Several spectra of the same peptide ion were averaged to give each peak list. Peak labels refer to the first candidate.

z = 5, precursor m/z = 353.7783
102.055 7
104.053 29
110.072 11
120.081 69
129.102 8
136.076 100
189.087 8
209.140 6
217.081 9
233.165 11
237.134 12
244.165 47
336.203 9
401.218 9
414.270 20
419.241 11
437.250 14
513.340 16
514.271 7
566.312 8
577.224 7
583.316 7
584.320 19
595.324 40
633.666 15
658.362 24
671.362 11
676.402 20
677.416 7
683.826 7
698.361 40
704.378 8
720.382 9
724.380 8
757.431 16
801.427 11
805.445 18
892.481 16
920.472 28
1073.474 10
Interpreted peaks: 244.165: y2+, 414.270: y4+, 513.340: y5+, 676.402: y6+, 805.445: y7+, 920.472: y8+, 237.134: b2+, 336.203: b3+, 437.250: b4+, 584.320: b5+, 698.361: b6+, 129.102: y1-H2O+, 419.241: b4-H2O+, 566.312: b5-H2O+, 209.140: a2+, 102.055: E immonium, 104.053: M immonium, 110.072: H immonium, 120.081: F immonium, 136.076: Y immonium, 677.416: y6+ isotope
Candidates, best first:
* HVVTFNM[+15.9949]DEYVGLPK (prob. 0.99)
Modified residues: oxidation on M7 | Elemental formula: C80H121N19O24S | Calculated mass: 1763.8553 Da | Cleavages seen: 11 of 14 | Source protein: Glucosamine-6-phosphate deaminase (nagB, P0A759) | Residues: 65-79 | Taxon: Escherichia coli | Stretches of unproven order: H1-V2, G12-L13, P14-K15

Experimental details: organism=Escherichia coli. MS2 fragmentation method: HCD.